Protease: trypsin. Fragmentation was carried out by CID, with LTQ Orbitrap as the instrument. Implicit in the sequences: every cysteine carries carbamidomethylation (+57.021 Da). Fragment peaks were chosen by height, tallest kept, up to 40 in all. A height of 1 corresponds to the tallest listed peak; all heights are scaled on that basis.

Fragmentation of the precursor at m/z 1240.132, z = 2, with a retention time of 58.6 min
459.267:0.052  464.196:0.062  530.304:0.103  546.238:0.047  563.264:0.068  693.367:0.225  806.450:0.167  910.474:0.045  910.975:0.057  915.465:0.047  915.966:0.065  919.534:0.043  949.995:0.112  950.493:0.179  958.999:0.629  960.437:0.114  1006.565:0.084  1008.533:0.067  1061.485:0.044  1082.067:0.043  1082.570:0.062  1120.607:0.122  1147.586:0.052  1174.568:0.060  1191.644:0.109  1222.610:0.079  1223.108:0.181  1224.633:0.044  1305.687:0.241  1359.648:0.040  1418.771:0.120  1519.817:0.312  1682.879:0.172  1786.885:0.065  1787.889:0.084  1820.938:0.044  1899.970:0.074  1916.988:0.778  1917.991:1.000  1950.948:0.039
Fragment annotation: 459.27 -> y(4)+; 530.30 -> y(5)+ +A; 693.37 -> y(6)+ +Y; 806.45 -> y(7)+ +I; 919.53 -> y(8)+ +I; 1006.57 -> y(9)+ +S; 1120.61 -> y(10)+ +N; 1191.64 -> y(11)+ +A; 1305.69 -> y(12)+ +N; 1418.77 -> y(13)+ +L; 1519.82 -> y(14)+ +T; 1682.88 -> y(15)+ +Y; 910.47 -> y(16)++ +H; 1916.99 -> y(17)+ +P; 959.00 -> y(17)++; 1008.53 -> y(18)++ +V; 1082.07 -> y(19)++ +F; 1147.59 -> y(20)++ +M; 464.20 -> b(4)+; 563.26 -> b(5)+ +V; 960.44 -> b(8)+ +PHY; 1061.49 -> b(9)+ +T; 1174.57 -> b(10)+ +L; 1359.65 -> b(12)+ +NA; 1786.89 -> b(16)+; 1899.97 -> y(17)-NH3+; 950.00 -> y(17)-H2O++; 950.49 -> y(17)-NH3++; 546.24 -> b(5)-NH3+; 910.98 -> y(16)++ M+1; 1082.57 -> y(19)++ M+1; 1787.89 -> b(16)+ M+1; 1917.99 -> y(17)+ M+1
Putative peptide: NAMFVPHYTLNANSIIYALNGR (99%)
Modifications: none; Matched intensity: 92%; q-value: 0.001; Precursor neutral mass: 2478.249 Da; Residues the ladder does not order: N1-A2, L19-R22